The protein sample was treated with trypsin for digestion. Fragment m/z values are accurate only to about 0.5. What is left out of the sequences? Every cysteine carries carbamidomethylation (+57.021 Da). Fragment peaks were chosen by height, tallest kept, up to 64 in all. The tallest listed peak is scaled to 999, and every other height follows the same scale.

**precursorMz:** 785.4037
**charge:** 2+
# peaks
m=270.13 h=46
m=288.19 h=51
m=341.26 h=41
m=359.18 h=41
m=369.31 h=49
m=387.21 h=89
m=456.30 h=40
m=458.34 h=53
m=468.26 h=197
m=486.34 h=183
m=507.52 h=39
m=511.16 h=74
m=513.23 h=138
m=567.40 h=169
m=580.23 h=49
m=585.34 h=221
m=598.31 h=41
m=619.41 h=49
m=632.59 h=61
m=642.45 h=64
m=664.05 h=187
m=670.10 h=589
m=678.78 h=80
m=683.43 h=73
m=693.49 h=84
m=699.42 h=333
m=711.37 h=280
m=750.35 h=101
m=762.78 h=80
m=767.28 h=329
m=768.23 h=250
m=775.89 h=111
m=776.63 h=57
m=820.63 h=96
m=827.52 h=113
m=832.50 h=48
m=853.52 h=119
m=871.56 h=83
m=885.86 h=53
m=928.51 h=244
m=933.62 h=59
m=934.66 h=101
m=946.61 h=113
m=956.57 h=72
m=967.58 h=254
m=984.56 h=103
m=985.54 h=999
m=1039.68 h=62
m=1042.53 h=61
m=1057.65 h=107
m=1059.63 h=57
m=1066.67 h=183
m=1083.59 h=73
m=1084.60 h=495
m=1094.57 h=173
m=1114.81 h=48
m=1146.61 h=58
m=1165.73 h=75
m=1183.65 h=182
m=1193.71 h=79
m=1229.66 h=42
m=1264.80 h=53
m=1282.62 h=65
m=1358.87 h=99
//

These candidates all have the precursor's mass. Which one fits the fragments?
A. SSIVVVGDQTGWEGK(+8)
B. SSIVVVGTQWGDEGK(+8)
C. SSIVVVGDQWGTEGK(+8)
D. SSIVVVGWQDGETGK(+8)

B, that is, SSIVVVGTQWGDEGK(+8). b and y ions matched in the spectrum: 14 for A, 20 for B, 14 for C and 12 for D.

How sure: secure, 99%
Matched peaks: 985.54 is y_9, 1084.60 is y_10, 699.42 is y_6, 967.58 is y_9-H2O, 928.51 is y_8, 585.34 is b_6, 468.26 is b_5-H2O, 486.34 is b_5, 1066.67 is y_10-H2O, 1183.65 is y_11, 567.40 is b_6-H2O, 513.23 is y_5, 853.52 is b_9-H2O, 827.52 is y_7, 1057.65 is b_10, 1358.87 is b_13, 387.21 is b_4, 871.56 is b_9, 1165.73 is y_11-H2O, 1282.62 is y_12, 642.45 is b_7, 1039.68 is b_10-H2O, 776.63 is precursor-H2O^2, 458.34 is a_5, 1264.80 is y_12-H2O, 288.19 is b_3, 369.31 is b_4-H2O, 1114.81 is b_11, 270.13 is b_3-H2O, 1229.66 is b_12, 341.26 is y_3, 456.30 is y_4